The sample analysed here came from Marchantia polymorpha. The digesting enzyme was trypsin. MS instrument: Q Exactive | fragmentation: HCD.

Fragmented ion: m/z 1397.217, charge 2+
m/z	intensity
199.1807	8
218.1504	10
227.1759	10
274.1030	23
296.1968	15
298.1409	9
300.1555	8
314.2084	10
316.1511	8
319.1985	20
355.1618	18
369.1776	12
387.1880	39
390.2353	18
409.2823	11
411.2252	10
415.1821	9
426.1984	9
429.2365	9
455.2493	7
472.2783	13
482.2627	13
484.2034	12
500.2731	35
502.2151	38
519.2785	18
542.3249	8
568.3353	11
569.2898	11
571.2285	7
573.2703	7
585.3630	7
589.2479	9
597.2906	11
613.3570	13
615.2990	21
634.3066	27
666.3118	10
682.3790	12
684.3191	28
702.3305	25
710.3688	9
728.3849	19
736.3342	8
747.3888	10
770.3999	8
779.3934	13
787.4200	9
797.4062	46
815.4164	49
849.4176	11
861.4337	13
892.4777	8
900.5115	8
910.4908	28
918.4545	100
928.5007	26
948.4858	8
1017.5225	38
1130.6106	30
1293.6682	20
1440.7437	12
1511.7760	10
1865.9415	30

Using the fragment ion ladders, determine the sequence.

The uncharged mass of the precursor at m/z 1397.217 (2+) is 2792.419 Da.

y series, read from the C-terminus, starting from water plus a proton (19.018):
y2 218.1504: +199.1326 = perhaps A + K (order unknown)
y3 319.1985: +101.0481 = T
y4 390.2353: +71.0368 = A
y5 519.2785: +129.0432 = E
y6 634.3066: +115.0281 = D
y7 747.3888: +113.0822 = L/I
y8 861.4337: +114.0449 = N
y9 918.4545: +57.0208 = G
y10 1017.5225: +99.0680 = V
y11 1130.6106: +113.0881 = L/I
y12 1293.6682: +163.0576 = Y
y13 1440.7437: +147.0755 = F
y14 1511.7760: +71.0323 = A
y? 1865.9415: +354.1655 = a gap that this step does not resolve
Last y ion to whole peptide (MH+): 927.49 = a gap that this step does not resolve

b series (read from the N-terminus; start 1.007, a proton):
b2 227.1759: +226.1686 = tentatively L/I + L/I
b3 314.2084: +87.0325 = S
b? 500.2731: +186.0647 = perhaps W, or A + D, or E + G (order unknown)
b? 613.3570: +113.0839 = L/I
b? 728.3849: +115.0279 = D
b? 815.4164: +87.0315 = S
b? 928.5007: +113.0843 = L/I

That gives (226.1686 Da)S(186.0647 Da)LDSL(354.1655 Da)AFYLVGNLDEAT(199.1326 Da); these steps do not settle the rest. Any L could be I.

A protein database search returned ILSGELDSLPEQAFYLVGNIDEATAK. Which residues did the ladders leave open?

226.1686 Da is IL, whose residues add up to 226.168.
186.0647 Da is GE, whose residues add up to 186.064.
354.1655 Da is PEQ, whose residues add up to 354.154.
199.1326 Da is AK, whose residues add up to 199.132.
The whole peptide comes to 2792.412 Da, against 2792.419 measured.

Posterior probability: 99%
Fragment assignments:
918.4545: y9
815.4164: b8
797.4062: b8-H2O
387.1880: int. LSGE
1017.5225: y10
500.2731: b5
1865.9415: y17
1130.6106: y11
910.4908: b9-H2O
634.3066: y6
928.5007: b9
274.1030: int. SGE
1293.6682: y12
319.1985: y3
728.3849: b7
355.1618: int. PEQ
390.2353: y4
519.2785: y5
296.1968: b3-H2O
613.3570: b6
482.2627: b5-H2O
861.4337: y8
472.2783: a5
1440.7437: y13
227.1759: b2
314.2084: b3
1511.7760: y14
747.3888: y7
218.1504: y2
429.2365: int. LDSL
787.4200: a8
426.1984: int. PEQA
298.1409: int. LDS-H2O
415.1821: int. GELD
710.3688: b7-H2O
316.1511: int. LDS
300.1555: int. GEL
900.5115: a9
199.1807: a2
736.3342: int. PEQAFY
585.3630: a6
573.2703: int. PEQAF